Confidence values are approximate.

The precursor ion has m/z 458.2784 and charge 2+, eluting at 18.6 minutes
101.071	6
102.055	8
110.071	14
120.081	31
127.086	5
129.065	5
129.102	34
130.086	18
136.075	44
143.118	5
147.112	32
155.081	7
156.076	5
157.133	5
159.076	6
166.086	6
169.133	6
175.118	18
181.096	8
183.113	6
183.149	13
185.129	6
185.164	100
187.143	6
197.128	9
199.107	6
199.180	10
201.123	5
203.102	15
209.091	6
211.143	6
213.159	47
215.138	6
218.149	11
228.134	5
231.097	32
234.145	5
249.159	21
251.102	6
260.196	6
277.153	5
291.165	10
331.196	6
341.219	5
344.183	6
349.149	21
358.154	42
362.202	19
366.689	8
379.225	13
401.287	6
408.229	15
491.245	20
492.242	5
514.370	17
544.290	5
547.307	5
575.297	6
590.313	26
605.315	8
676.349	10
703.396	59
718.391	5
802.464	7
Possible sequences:
* LVIVEAGSK (almost certain, 99%)
Formula: C41H74N10O13
Monoisotopic mass: 914.5437 Da
Matched intensity: 42%
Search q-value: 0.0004
Precursor neutral mass: 914.542 Da
Order taken from the database: none
Assignments:
  102.055 E immonium
  129.102 y1-H2O
  130.086 y1-NH3
  147.112 y1
  185.164 a2
  213.159 b2
  234.145 y2
  291.165 y3
  362.202 y4
  491.245 y5
  590.313 y6
  703.396 y7
  802.464 y8

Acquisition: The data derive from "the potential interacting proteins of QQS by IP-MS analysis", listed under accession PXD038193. The sample material stems from Arabidopsis thaliana. Recorded for this sample: material: anthers; time: flower stage 12-15; genotype: QQS overexpression (35S:QQS-GFP); extract: anti-GFP immunoprecipitation. Peptides were generated by digestion with trypsin. Fragment spectra were generated by HCD and measured on LTQ.